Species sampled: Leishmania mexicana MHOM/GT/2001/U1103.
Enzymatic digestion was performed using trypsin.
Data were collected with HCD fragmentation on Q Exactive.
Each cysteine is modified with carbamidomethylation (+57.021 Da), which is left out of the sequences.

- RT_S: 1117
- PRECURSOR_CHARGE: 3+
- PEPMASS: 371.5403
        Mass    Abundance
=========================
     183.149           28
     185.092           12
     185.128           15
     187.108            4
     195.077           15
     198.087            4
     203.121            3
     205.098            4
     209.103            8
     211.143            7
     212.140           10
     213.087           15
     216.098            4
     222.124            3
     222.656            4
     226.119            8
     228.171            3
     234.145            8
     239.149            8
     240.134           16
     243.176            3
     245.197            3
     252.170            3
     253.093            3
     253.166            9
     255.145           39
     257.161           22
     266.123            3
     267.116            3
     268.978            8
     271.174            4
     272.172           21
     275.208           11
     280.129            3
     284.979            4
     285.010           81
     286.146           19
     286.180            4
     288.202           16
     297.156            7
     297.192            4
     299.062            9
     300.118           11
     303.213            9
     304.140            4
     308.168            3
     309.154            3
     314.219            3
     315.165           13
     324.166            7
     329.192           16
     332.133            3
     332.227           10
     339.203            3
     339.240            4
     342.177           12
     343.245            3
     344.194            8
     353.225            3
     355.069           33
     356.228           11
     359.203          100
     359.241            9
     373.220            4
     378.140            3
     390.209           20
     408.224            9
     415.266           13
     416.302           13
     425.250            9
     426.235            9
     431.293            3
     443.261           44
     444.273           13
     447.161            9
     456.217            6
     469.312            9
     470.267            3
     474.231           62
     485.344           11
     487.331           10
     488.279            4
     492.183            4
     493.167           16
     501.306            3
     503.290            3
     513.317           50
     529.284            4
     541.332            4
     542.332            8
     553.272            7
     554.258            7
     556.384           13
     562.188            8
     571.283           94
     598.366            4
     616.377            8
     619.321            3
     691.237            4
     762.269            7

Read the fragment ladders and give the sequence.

The precursor sits at m/z 371.5403 with charge 3+, so the neutral mass is 1111.599 Da.

Start at 19.018 (water plus a proton) and follow the y series from the C-terminus:
y2 272.172: +253.154 = a gap, perhaps P + R
y3 359.203: +87.031 = S
y4 474.231: +115.028 = D
y5 571.283: +97.052 = P
How far from the last y ion to MH+? 541.32 = an unresolved gap

b ions read from the N-terminal end; the starting point is a proton (1.007):
b2 257.161: +256.154 = a gap, perhaps K + Q
b3 344.194: +87.033 = S
b4 443.261: +99.067 = V
b5 542.332: +99.071 = V

What the steps support is <gap 256.154>SVVPDS<gap 253.154>; they leave the rest open.

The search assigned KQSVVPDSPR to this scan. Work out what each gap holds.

256.154 Da is KQ, whose residues add up to 256.154.
253.154 Da is PR, whose residues add up to 253.154.
The peptide's calculated mass is 1111.599 Da.

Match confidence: 0.99
Peak annotations: [(272.172, "y2"), (359.203, "y3"), (474.231, "y4"), (571.283, "y5"), (286.146, "y5^2"), (257.161, "b2"), (344.194, "b3"), (443.261, "b4"), (542.332, "b5"), (255.145, "y2-17"), (342.177, "y3-17"), (456.217, "y4-18"), (553.272, "y5-18"), (554.258, "y5-17"), (239.149, "b2-18"), (240.134, "b2-17"), (425.250, "b4-18"), (426.235, "b4-17"), (415.266, "a4"), (297.156, "internal QSV-18"), (300.118, "internal PDS"), (315.165, "internal QSV")]